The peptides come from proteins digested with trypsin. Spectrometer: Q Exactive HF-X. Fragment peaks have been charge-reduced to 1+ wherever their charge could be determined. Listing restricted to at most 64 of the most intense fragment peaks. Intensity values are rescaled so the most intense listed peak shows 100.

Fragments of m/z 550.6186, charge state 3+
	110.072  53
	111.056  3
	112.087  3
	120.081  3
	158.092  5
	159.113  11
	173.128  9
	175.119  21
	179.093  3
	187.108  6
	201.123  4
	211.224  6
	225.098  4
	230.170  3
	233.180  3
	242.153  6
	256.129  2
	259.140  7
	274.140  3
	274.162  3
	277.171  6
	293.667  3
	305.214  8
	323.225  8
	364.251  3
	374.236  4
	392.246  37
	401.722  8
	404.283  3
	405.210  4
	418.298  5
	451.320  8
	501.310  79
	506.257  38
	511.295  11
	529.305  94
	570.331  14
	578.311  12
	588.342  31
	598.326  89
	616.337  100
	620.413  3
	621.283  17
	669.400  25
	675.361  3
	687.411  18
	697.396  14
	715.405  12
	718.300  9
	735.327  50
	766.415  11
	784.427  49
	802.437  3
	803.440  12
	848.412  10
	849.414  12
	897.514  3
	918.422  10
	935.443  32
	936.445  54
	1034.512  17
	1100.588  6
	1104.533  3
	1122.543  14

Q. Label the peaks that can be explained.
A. 175.119 is y1 +R | 405.210 is y3 +ET | 506.257 is y4 +T | 621.283 is y5 +D | 735.327 is y6 +N | 848.412 is y7 +L | 935.443 is y8 +S | 1034.512 is y9 +V | 392.246 is b1 +(tmtpro)-S | 529.305 is b2 +H | 616.337 is b3 +S | 715.405 is b4 +V | 802.437 is b5 +S | 401.722 is b5(2+) | 158.092 is y1-17 | 259.140 is y2-17 | 718.300 is y6-17 | 918.422 is y8-17 | 511.295 is b2-18 | 598.326 is b3-18 | 697.396 is b4-18 | 784.427 is b5-18 | 897.514 is b6-18 | 364.251 is a1 | 501.310 is a2 | 588.342 is a3 | 687.411 is a4 | 159.113 is int SV-28 | 173.128 is int SL-28 | 187.108 is int SV | 201.123 is int SL | 225.098 is int HS | 256.129 is int SVS-18 | 274.140 is int SVS | 110.072 is H immonium | 112.087 is R-17 immonium | 305.214 is whole tag

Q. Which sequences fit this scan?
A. (tmtpro)-SHSVSLNDTETR
Est. probability: 99%
Lower-ranked matches: none

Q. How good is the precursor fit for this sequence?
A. The theoretical value, m/z 550.6186, yields a relative error of -0.1 ppm.

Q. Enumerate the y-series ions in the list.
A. y1, y3, y4, y5, y6, y7, y8 and y9.

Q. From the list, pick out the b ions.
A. b1, b2, b3, b4 and b5.

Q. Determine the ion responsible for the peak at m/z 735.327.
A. What appears at m/z 735.327 is y6, namely the last 6 residues (NDTETR), charge 1+.